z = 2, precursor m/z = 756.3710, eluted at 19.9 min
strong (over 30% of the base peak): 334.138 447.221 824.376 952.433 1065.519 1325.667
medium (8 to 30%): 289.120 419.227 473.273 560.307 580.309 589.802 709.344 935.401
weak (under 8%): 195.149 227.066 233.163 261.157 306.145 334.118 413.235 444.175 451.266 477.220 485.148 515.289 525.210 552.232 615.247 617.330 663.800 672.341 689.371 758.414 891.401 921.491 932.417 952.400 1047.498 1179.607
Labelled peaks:
y3 +LYR 451.266
y4 +E 580.309
y5 +E 709.344
y6 +D 824.376
y7 +Q 952.433
y8 +L 1065.519
y9++ +I 589.802
y10 +F 1325.667
b3 +DAF 334.138
b4 +I 447.221
b5 +L 560.307
y7-NH3 935.401
y8-H2O 1047.498
a3 306.145
a4 419.227
internal-FI-CO 233.163
internal-FI 261.157
Putative peptide: DAFILQDEELYR, 99%
Modifications: none
Theoretical neutral mass: 1510.7304 Da
Precursor mass error: -1.9 ppm
Intensity explained: 85%
Residues whose order the peaks leave open: D1-A2, L10-R12

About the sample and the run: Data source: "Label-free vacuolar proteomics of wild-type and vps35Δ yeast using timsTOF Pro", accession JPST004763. The sample was sourced from Saccharomyces cerevisiae. Conditions of this sample: strain: BY4741; material: isolated vacuoles; genotype: vps35 deletion; time: stationary phase. Protein digestion was performed with trypsin. Acquisition was done on timsTOF Pro.